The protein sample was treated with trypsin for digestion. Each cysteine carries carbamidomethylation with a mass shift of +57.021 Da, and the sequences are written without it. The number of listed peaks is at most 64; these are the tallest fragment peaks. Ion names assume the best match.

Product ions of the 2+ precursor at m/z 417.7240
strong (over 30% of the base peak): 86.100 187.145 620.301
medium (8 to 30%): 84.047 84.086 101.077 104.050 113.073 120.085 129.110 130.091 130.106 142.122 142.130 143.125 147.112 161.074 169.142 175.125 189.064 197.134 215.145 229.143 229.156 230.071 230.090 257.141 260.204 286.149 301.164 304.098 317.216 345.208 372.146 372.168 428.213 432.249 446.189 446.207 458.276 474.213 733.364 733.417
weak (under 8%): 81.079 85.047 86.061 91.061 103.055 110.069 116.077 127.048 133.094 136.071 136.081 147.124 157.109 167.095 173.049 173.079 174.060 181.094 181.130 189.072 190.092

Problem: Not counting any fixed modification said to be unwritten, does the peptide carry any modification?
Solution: No modification to report.

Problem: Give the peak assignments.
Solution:
147.112: y1
260.204: y2
317.216: y3
432.249: y4
620.301: y6
733.417: y7
215.145: b2
130.091: y1-NH3
197.134: b2-H2O
187.145: a2
304.098: internal GMD
104.050: imm M

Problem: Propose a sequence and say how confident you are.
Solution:
#1 TLGMDGLK (prob. 0.99)

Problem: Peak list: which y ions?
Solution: y1, y2, y3, y4, y6 and y7.

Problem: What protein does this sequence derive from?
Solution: ABC transporter permease (HG562_03190, A0AAE7P6K7, Helicobacter pylori), residues 82 to 89 (not unique: other genes encoding it, 1).